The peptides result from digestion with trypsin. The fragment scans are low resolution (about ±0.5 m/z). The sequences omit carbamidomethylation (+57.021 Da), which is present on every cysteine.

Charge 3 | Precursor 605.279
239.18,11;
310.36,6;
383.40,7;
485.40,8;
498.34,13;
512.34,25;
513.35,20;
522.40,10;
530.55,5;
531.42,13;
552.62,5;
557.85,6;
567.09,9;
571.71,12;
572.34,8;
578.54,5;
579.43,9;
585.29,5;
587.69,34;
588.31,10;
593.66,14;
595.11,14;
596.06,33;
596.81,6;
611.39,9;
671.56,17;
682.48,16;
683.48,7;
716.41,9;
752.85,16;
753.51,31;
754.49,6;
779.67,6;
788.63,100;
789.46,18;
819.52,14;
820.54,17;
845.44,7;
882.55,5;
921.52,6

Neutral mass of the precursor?
1812.815 Da, the result of (m/z minus 1.00728) times 3.

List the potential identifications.
#1 THAYGWESEAAVEHAR [very strong, 99%]

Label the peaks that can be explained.
383.40 is y3; 512.34 is y4; 611.39 is y5; 682.48 is y6; 753.51 is y7; 882.55 is y8; 485.40 is y9^2; 671.56 is y12^2; 752.85 is y13^2; 788.63 is y14^2; 571.71 is y15^3; 239.18 is b2; 310.36 is b3; 845.44 is b7; 531.42 is b9^2; 567.09 is b10^2; 820.54 is b15^2; 522.40 is b9-18^2; 557.85 is b10-18^2; 716.41 is b6 or b13^2; 683.48 is y6 isotope; 754.49 is y7 isotope

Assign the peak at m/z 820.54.
The peak at m/z 820.54 is the ion b15^2, which here means the first 15 residues (THAYGWESEAAVEHA), charge 2+.

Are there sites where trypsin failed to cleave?
None.